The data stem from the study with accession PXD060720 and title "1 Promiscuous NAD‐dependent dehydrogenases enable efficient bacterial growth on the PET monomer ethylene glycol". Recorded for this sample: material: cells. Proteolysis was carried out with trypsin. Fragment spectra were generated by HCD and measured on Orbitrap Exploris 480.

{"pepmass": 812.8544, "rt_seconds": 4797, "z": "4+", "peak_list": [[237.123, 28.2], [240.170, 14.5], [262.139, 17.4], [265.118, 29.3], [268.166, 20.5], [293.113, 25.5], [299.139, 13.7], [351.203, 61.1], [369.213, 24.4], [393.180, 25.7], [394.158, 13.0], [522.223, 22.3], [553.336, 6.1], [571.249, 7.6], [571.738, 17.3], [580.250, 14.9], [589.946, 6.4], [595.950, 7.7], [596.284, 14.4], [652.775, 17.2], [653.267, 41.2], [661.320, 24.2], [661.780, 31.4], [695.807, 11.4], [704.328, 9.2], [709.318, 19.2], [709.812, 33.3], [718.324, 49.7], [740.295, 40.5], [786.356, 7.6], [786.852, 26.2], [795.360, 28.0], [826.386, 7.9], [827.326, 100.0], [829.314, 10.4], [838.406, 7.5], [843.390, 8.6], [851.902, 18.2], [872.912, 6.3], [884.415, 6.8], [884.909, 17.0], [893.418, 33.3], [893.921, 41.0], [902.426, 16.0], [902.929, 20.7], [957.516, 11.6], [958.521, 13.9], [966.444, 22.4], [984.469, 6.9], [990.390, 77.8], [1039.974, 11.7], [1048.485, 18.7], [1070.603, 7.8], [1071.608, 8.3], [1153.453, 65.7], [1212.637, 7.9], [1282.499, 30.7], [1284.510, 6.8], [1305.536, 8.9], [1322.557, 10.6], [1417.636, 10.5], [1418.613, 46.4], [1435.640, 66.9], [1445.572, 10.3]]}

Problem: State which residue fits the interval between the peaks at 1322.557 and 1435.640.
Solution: The gap equals 113.083 and corresponds to leucine or isoleucine (L/I), which has a residue mass of 113.084.

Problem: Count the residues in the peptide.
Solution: Length: 27 residues.

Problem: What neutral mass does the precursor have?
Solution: From (m/z − 1.00728) × 4 we get 3247.388 Da.

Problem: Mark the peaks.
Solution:
262.139  y2 +DK
393.180  y3 +M
522.223  y4 +E
653.267  y5 +M
740.295  y6 +S
827.326  y7 +S
990.390  y8 +Y
1153.453  y9 +Y
1282.499  y10 +E
1445.572  y11 +Y
580.250  b10++
1322.557  b11 +Y
661.780  b11++
1435.640  b12 +I
718.324  b12++
795.360  b14++ +PG
851.902  b15++ +I
902.426  b16++ +T
1048.485  b18++ +YE
571.249  b10-H2O++
571.738  b10-NH3++
1305.536  b11-NH3
652.775  b11-H2O++
1417.636  b12-H2O
1418.613  b12-NH3
709.318  b12-H2O++
709.812  b12-NH3++
786.356  b14-H2O++
786.852  b14-NH3++
843.390  b15-NH3++
893.418  b16-H2O++
893.921  b16-NH3++
1039.974  b18-NH3++
237.123  internal-TY-CO
265.118  internal-TY
268.166  internal-IPG
293.113  internal-EY
369.213  internal-PGIT
394.158  internal-TYE
661.320  internal-PGITYE
826.386  internal-PWHEYI
902.929  b16++ 13C

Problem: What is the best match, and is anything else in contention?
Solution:
* QASADHPWHEYIPGITYEYYSSMEMDK - 99%

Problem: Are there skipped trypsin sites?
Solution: Count: 0.

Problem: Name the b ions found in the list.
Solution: b10, b11, b12, b14, b15, b16 and b18.

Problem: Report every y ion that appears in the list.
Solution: y2, y3, y4, y5, y6, y7, y8, y9, y10 and y11.